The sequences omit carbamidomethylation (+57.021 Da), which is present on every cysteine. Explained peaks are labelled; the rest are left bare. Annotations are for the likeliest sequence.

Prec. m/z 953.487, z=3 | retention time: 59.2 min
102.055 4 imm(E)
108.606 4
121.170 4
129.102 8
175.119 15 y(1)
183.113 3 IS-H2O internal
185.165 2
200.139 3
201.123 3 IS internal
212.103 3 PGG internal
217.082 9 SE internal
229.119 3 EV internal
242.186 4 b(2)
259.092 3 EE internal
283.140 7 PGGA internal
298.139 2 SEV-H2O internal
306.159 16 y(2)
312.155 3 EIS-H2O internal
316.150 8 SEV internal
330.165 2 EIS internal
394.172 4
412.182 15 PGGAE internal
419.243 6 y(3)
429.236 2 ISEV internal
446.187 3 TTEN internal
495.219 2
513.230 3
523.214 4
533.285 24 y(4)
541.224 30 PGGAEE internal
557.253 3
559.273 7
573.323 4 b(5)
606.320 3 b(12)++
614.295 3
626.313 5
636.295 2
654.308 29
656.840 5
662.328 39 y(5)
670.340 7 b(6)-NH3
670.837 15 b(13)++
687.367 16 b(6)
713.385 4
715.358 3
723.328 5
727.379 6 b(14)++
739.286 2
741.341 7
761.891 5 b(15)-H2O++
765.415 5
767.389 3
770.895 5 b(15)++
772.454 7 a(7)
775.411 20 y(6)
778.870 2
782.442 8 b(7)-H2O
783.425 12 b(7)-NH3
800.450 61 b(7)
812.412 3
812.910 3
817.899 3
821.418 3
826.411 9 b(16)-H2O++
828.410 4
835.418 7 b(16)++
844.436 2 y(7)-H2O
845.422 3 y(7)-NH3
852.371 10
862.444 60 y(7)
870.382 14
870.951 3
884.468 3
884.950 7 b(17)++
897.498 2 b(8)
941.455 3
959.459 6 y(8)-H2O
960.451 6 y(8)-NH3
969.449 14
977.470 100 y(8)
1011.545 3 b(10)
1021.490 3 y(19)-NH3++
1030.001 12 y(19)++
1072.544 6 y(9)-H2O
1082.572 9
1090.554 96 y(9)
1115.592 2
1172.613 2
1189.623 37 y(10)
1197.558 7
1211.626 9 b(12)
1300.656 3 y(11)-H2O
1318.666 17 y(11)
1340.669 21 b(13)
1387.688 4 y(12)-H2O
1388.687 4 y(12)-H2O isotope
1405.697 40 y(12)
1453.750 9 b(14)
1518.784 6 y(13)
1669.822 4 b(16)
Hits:
  LKTTENIPGGAEEISEVLDSLENLMR 99%
Chemical formula: C121H204N32O45S; Theoretical neutral mass: 2857.4379 Da; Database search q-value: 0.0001; Protein: Dystrophin (DMD, P11532); Location: 1289-1314; Organism: Homo sapiens; Observed mass: 2857.439 Da; Order taken from the database: L1-K2, T3-E5, A11-E12

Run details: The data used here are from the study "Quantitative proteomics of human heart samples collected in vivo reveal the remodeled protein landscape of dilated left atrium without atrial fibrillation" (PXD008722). Sample organism: Homo sapiens. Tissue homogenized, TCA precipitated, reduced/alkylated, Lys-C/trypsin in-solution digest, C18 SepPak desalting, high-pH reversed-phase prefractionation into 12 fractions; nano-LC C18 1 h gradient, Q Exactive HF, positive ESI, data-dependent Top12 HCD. Conditions of this sample: material: right atrium biopsy; clinical group: mitral valve regurgitation; fraction: 3. Digestion protease: trypsin. The technique used to fragment the peptides was HCD.